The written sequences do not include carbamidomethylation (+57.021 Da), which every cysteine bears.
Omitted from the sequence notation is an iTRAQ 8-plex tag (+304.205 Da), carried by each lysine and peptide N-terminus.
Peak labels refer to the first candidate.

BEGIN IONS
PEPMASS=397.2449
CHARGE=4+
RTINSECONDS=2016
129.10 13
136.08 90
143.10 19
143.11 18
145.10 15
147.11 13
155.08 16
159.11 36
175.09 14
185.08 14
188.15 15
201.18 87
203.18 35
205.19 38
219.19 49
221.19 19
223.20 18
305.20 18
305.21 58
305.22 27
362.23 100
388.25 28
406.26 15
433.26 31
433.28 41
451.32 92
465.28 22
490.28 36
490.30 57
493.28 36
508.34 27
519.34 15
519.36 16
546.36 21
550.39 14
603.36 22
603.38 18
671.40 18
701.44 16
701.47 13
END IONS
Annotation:
ion	m/z
y1 +K	451.32
y3 +GY	671.40
b1 +T	406.26
b2 +L	519.34
b4-H2O	701.44
imm Y	136.08
Possible sequences:
  TLLSVPGYK, very likely
Chemical formula: C60[13C]14H124N16[15N]2O19
Calculated monoisotopic mass: 1584.9701 Da
Matched intensity: 20%
Bonds covered: 4 of 8
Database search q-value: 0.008
Protein: Valine--tRNA ligase (VARS1, A0ABI7Y7N7)
Protein's organism: Felis catus
Order taken from the database: L3-P6, G7-Y8

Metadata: Taxonomy: Felis catus. Recorded for this sample: time: 7 days post-infection. Proteolysis was carried out with trypsin. MS instrument: TripleTOF 5600.